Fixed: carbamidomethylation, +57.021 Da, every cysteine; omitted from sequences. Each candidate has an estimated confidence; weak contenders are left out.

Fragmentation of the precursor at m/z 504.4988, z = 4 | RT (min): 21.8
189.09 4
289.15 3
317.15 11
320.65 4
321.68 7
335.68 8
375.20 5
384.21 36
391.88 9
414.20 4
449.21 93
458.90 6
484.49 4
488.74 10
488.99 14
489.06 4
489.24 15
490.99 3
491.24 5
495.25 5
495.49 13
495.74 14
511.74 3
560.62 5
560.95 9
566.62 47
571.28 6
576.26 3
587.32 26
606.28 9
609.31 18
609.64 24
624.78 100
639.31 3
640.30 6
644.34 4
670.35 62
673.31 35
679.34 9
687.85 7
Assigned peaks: 511.74 is y9(2+) | 576.26 is y10(2+) +E | 624.78 is y11(2+) +P | 673.31 is y12(2+) +P | 449.21 is y12(3+) | 606.28 is y16(3+) | 639.31 is y17(3+) +V | 670.35 is b6 | 335.68 is b6(2+) | 384.21 is b7(2+) +P | 375.20 is b7-18(2+) | 488.74 is b9-17(2+)
Best hit: VVREDAPPEDKESESEAK
Estimated probability: 85%
Also possible: TSGAPPESNPSDVKGEGTRK as its M+1 isotope [5%]
Modifications: none | Elemental formula: C83H135N23O35 | Monoisotopic mass: 2013.9491 Da | Precursor mass error: +8.4 ppm | Matched intensity: 56% | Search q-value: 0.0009

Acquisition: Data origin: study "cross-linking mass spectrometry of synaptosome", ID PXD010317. Derived from Mus musculus. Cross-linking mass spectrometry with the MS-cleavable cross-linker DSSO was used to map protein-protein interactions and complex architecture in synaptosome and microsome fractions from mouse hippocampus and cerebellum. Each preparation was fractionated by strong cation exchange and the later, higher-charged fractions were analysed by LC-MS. Experimental condition: run type: fraction series; strain: C57BL/6; material: cerebellum; extract: synaptosome fraction; treatment: DSSO cross-linking; fraction: SCX fraction 17. Digestion protease: trypsin. Instrument: LTQ Orbitrap Elite; fragmentation: CID.